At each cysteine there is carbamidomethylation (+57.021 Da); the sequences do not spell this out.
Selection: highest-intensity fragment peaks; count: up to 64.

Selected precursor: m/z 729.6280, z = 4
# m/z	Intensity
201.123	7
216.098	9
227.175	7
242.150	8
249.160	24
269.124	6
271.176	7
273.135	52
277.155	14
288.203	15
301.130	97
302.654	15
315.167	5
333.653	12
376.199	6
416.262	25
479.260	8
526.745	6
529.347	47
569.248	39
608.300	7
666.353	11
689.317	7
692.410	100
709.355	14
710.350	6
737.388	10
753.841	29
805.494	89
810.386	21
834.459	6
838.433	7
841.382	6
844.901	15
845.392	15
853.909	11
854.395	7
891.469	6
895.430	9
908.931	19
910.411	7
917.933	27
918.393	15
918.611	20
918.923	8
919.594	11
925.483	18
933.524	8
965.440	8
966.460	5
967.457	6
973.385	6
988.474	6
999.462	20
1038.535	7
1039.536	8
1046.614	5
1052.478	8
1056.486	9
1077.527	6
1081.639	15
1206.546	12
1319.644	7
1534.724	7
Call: HYPGNPIADFHQEISQYLLYLQIR - 99%
Formula: C136H199N35O37 | Calculated monoisotopic mass: 2914.4766 Da | Intensity explained: 71% | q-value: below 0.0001 | Organism: Echinococcus multilocularis | Measured neutral mass: 2914.483 Da
Ions assigned: int(IS) at 201.123, int(SQ) at 216.098, int(LL) at 227.175, int(LQ) at 242.150, int(YL-CO) at 249.160, int(PGN) at 269.124, y2-NH3 at 271.176, a2 at 273.135, int(YL) at 277.155, y2 at 288.203, b2 at 301.130, b6++ at 333.653, y3 at 416.262, int(PGNPI) at 479.260, y4 at 529.347, b5 at 569.248, b12++ at 689.317, y5 at 692.410, b13++ at 753.841, y6 at 805.494, b14++ at 810.386, b15-H2O++ at 844.901, b15-NH3++ at 845.392, b15++ at 853.909, b16-H2O++ at 908.931, b16++ at 917.933, b9 at 965.440, b17++ at 999.462, y8 at 1081.639

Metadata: Sample: Echinococcus multilocularis. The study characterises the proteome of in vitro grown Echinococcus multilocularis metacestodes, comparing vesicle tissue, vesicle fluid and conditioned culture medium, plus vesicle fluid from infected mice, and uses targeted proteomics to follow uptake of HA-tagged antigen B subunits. Vesicle tissue lysed in 8 M urea, reduced, alkylated, short SDS-PAGE, lane cut into five slices, in-gel trypsin digestion; nanoLC C18 40-min gradient on Q Exactive, data-dependent top-10 label-free acquisition. Cleaved with trypsin. For these spectra the fragmentation method was HCD.